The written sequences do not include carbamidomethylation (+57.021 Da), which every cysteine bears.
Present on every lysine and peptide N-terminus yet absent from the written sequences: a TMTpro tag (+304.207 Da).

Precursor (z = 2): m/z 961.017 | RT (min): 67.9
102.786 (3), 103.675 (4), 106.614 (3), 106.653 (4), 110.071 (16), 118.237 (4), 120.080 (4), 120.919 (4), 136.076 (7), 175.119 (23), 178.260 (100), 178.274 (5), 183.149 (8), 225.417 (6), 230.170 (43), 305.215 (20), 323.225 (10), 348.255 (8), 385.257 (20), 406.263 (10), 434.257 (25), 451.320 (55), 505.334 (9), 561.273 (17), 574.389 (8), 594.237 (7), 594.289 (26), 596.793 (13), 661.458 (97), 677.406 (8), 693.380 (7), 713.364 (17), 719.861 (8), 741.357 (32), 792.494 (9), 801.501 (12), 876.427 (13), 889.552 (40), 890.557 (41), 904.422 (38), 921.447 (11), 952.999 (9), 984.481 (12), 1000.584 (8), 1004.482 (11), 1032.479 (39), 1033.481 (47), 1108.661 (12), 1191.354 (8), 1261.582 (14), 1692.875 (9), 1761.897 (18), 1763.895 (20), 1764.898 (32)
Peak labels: y1 +K (451.320), y3 +PL (661.458), y4 +M (792.494), y5 +P (889.552), b1 +E (434.257), b2 +C (594.289), b3 +F (741.357), b4 +Y (904.422), b5 +Q (1032.479), y6-NH3 (1000.584), a1 (406.263), a3 (713.364), a4 (876.427), a5 (1004.482), imm(F) (120.080), imm(Y) (136.076), cleaved tag (305.215), y5 isotope (890.557), b5 isotope (1033.481)
Proposed peptide: ECFYQPMPLK (very high, 99%)
Intensity explained: 52%; Protein: Transmembrane emp24 domain-containing protein 5 (Tmed5, Q9CXE7); Location: 46-55; Organism: Mus musculus; Neutral mass: 1920.019 Da

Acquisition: The sample material stems from Mus musculus. The sample: material: heart. The proteins had been digested by trypsin. Spectra from Orbitrap Fusion Lumos, fragmentation method HCD.